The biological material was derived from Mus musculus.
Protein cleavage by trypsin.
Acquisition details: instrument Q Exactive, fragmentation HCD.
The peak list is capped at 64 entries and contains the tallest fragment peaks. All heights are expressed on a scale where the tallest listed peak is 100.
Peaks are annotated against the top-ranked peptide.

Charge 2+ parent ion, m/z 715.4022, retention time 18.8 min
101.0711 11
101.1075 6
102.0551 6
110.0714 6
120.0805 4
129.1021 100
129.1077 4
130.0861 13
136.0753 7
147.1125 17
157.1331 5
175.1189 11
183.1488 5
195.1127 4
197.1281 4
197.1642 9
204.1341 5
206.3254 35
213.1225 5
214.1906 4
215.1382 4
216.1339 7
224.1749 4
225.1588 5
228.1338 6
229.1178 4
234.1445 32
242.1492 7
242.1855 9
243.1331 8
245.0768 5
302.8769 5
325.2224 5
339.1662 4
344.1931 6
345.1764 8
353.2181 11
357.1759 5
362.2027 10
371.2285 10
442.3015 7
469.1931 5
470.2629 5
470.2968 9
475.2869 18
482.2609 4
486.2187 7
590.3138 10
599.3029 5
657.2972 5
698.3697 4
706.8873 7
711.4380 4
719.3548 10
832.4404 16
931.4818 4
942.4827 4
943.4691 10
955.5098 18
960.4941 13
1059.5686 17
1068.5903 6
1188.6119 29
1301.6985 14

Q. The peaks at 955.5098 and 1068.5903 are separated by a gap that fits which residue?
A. The difference is 113.0805, which corresponds to leucine or isoleucine (L/I), residue mass 113.0841.

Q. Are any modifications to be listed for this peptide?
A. Affirmative: deamidation on Q7.

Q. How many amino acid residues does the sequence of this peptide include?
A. It has 12 residues.

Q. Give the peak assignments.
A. 147.11 -> y_1 +K, 234.14 -> y_2 +S, 362.20 -> y_3 +Q, 475.29 -> y_4 +L, 590.31 -> y_5 +D, 719.35 -> y_6 +Q(+0.98), 832.44 -> y_7 +L, 960.49 -> y_8 +Q, 1059.57 -> y_9 +V, 1188.61 -> y_10 +E, 1301.70 -> y_11 +L, 242.19 -> b_2 +KL, 371.23 -> b_3 +E, 470.30 -> b_4 +V, 711.44 -> b_6 +QL, 955.51 -> b_8 +Q(+0.98)D, 1068.59 -> b_9 +L, 129.10 -> y_1-H2O, 130.09 -> y_1-NH3, 216.13 -> y_2-H2O, 344.19 -> y_3-H2O, 345.18 -> y_3-NH3, 942.48 -> y_8-H2O, 943.47 -> y_8-NH3, 224.17 -> b_2-H2O, 225.16 -> b_2-NH3, 353.22 -> b_3-H2O, 101.11 -> a_1, 214.19 -> a_2, 442.30 -> a_4, 706.89 -> p-NH3²⁺, 215.14 -> int. LE-CO, 228.13 -> int. VQ, 229.12 -> int. EV, 242.15 -> int. QL, 243.13 -> int. LE, 245.08 -> int. Q(+0.98)D, 339.17 -> int. EVQ-H2O, 357.18 -> int. EVQ, 470.26 -> int. LEVQ, 486.22 -> int. QLQ(+0.98)D, 101.07 -> imm(Q), 102.06 -> imm(E)

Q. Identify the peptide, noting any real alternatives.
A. KLEVQLQ(+0.98)DLQSK
Probability correct: 0.99
Alternative assignments: nothing close

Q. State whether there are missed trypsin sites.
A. n = 1; after K1.

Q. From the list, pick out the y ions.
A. y1, y2, y3, y4, y5, y6, y7, y8, y9, y10 and y11.